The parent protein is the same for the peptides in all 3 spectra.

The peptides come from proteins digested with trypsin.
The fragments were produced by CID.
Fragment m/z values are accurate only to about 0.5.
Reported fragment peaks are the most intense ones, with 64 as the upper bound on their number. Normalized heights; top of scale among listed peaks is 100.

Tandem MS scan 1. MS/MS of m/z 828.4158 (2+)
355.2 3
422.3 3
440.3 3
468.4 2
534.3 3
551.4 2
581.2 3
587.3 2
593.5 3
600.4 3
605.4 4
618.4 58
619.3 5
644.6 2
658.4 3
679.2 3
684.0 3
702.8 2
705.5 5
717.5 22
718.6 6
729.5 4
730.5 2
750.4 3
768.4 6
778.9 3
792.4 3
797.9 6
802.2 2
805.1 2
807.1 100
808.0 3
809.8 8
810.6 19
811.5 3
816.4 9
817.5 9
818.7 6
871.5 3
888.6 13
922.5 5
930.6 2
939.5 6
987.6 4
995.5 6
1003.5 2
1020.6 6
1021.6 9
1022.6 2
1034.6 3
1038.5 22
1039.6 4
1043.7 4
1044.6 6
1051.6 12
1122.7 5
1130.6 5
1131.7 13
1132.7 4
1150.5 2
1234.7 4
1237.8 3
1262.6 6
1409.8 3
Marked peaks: y4+ = 422.3, y6+ +PV = 618.4, y7+ +V = 717.5, y8+ +K[+43.0058] = 888.6, y9+ +Y = 1051.6, y10+ +A = 1122.7, y11+ +D = 1237.8, y13+ +GD = 1409.8, y14++ +F = 778.9, b5+ = 534.3, b6+ +A = 605.4, b7+ +Y = 768.4, b8+ +K[+43.0058] = 939.5, b9+ +V = 1038.5, b11+ +PV = 1234.7, y6-H2O+ = 600.4, y8-NH3+ = 871.5, y9-NH3+ = 1034.6, b6-H2O+ = 587.3, b7-H2O+ = 750.4, b8-NH3+ = 922.5, b9-H2O+ = 1020.6, b9-NH3+ = 1021.6, y6+ isotope = 619.3, y7+ isotope = 718.6, b9-NH3+ isotope = 1022.6, b9+ isotope = 1039.6
Best match: VFGDDAYK[+43.0058]VPVSSTK
Assignment confidence: 0.90

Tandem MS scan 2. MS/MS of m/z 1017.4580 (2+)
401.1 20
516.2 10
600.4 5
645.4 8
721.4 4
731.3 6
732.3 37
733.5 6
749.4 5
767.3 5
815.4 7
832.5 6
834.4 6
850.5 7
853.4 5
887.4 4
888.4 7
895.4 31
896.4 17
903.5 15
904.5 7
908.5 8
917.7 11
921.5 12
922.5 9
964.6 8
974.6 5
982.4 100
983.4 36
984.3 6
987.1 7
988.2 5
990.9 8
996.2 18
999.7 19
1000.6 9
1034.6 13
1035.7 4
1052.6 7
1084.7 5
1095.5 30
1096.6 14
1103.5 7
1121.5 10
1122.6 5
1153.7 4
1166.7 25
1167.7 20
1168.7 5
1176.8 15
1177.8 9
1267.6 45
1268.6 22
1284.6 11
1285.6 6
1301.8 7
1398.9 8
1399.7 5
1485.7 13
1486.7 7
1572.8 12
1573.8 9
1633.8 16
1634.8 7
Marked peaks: y3+ +PER = 401.1, y4+ +D = 516.2, y5+ +E = 645.4, y6+ +S = 732.3, y7+ +Y = 895.4, y8+ +S = 982.4, y9+ +L = 1095.5, y10+ +A = 1166.7, y11+ +T = 1267.6, y13+ +SM = 1485.7, y14+ +S = 1572.8, y17++ +GGF = 917.7, b8+ = 767.3, b11+ +TAL = 1052.6, b16+ = 1633.8, y17-H2O++ = 908.5, b8-H2O+ = 749.4, b9-H2O+ = 850.5, b10-H2O+ = 921.5, b11-H2O+ = 1034.6, b12-H2O+ = 1121.5, b13-H2O+ = 1284.6, y6+ isotope = 733.5, y7+ isotope = 896.4, y8+ isotope = 983.4, b11-H2O+ isotope = 1035.7, y9+ isotope = 1096.6, b12-H2O+ isotope = 1122.6, y10+ isotope = 1167.7, y11+ isotope = 1268.6, b13-H2O+ isotope = 1285.6, y13+ isotope = 1486.7, y14+ isotope = 1573.8, b16+ isotope = 1634.8
Best match: SIGGFSSMTALSYSEDPER
Assignment confidence: 0.99

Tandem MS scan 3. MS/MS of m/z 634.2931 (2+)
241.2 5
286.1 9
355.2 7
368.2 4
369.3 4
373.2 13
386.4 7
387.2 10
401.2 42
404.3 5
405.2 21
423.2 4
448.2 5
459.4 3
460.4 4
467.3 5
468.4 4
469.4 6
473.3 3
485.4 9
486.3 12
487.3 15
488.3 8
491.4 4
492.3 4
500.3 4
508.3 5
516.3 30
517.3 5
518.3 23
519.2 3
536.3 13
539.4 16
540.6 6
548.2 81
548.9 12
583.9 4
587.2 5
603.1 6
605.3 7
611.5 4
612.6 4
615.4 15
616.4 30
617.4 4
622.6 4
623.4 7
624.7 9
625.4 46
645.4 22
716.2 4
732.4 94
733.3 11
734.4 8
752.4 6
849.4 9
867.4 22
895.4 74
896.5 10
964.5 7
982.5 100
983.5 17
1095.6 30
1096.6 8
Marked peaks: y3+ +PER = 401.2, y4+ +D = 516.3, y5+ +E = 645.4, y6+ +S = 732.4, y7+ +Y = 895.4, y7++ = 448.2, y8+ +S = 982.5, y9+ +L = 1095.6, y9++ = 548.2, y10++ +A = 583.9, b3+ +TAL = 286.1, b4+ +S = 373.2, b5+ +Y = 536.3, b6+ +S = 623.4, b7+ +E = 752.4, b8+ +D = 867.4, y9-H2O++ = 539.4, b4-H2O+ = 355.2, b5-H2O+ = 518.3, b6-H2O+ = 605.3, b8-H2O+ = 849.4, a5+ = 508.3, p-H2O++ = 625.4, y4+ isotope = 517.3, b5-H2O+ isotope = 519.2, y6+ isotope = 733.3, y7+ isotope = 896.5, y8+ isotope = 983.5, y9+ isotope = 1096.6
Best match: TALSYSEDPER
Assignment confidence: 0.99

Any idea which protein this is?
3-oxoacyl-[acyl-carrier-protein] synthase 2 (SAMN02745229_03178, A0A1M6BL05, Butyrivibrio fibrisolvens).

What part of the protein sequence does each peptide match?
SIGGFSSMTALSYSEDPER (215-233), TALSYSEDPER (223-233), VFGDDAYKVPVSSTK (337-351).

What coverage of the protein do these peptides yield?
34 of 429 residues; coverage 8%.